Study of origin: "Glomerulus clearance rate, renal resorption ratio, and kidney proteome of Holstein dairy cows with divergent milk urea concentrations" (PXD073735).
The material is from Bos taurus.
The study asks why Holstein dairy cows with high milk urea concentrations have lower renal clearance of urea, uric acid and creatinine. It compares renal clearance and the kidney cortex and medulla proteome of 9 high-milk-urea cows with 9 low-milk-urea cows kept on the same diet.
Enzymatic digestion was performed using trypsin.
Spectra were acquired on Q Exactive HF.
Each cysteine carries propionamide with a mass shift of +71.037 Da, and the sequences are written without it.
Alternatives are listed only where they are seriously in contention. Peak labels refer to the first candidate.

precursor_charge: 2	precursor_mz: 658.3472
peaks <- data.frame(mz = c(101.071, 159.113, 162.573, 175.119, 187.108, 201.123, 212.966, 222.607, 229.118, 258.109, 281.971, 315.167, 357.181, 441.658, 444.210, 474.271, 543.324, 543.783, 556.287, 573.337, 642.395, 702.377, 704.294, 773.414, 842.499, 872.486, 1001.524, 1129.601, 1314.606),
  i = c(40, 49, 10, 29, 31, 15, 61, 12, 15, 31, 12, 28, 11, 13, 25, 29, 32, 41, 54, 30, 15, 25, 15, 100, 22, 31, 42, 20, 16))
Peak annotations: y1 at 175.119 | y4 at 474.271 | y5 at 573.337 | y6 at 702.377 | y7 at 773.414 | y8 at 872.486 | y9 at 1001.524 | y10 at 1129.601 | b2 at 187.108 | b3 at 315.167 | b4 at 444.210 | y10-18^2 at 556.287 | a2 at 159.113 | int(EV-28) at 201.123 | int(EV) at 229.118 | int(QE) at 258.109 | int(VQE) at 357.181 | immonium Q at 101.071
Assignment: SVQEVAEVEAVR
Estimated confidence: almost certain
Mods: none
Chemical formula: C55H94N16O21
Calculated mass: 1314.6779 Da
Error: +1.4 ppm
Matched intensity: 71%
Bonds covered: 8 of 11
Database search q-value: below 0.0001
Protein: Plectin (PLEC, A0A3Q1MRS3)
Residues: 3171-3182
Species: Bos taurus
Precursor neutral mass: 1314.680 Da